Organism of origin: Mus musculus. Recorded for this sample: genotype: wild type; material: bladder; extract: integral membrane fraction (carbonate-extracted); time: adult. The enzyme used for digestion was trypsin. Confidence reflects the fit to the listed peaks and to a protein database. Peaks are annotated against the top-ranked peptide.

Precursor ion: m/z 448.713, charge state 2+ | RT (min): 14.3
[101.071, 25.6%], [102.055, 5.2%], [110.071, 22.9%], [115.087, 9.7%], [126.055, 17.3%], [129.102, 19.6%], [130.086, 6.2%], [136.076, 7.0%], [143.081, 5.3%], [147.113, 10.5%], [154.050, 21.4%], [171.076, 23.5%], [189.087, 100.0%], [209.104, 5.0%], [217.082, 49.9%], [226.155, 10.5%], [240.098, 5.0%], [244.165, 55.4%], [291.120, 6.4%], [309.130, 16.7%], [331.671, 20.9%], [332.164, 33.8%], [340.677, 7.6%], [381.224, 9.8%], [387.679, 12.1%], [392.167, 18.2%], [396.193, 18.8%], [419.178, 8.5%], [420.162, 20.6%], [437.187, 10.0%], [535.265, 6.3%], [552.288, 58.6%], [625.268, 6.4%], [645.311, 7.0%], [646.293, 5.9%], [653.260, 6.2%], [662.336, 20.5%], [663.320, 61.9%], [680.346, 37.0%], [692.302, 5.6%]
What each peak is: y1 147.113, y2 244.165, y3 381.224, y5 552.288, y6 680.346, y6^2 340.677, b2 217.082, b6 653.260, y1-18 129.102, y1-17 130.086, y2-18 226.155, y5-17 535.265, y6-17 663.320, y6-17^2 332.164, y7-18^2 396.193, a2 189.087, a6 625.268, GNH internal 309.130, QGNH internal 437.187, Q immonium 101.071, E immonium 102.055, H immonium 110.071
Best candidate: SEQGNHPK
Conf.: 99%
Monoisotopic mass: 895.4148 Da
Explained intensity: 72%
Taxon: Mus musculus
Measured neutral mass: 895.411 Da
Residues whose order the peaks leave open: S1-E2, G4-N5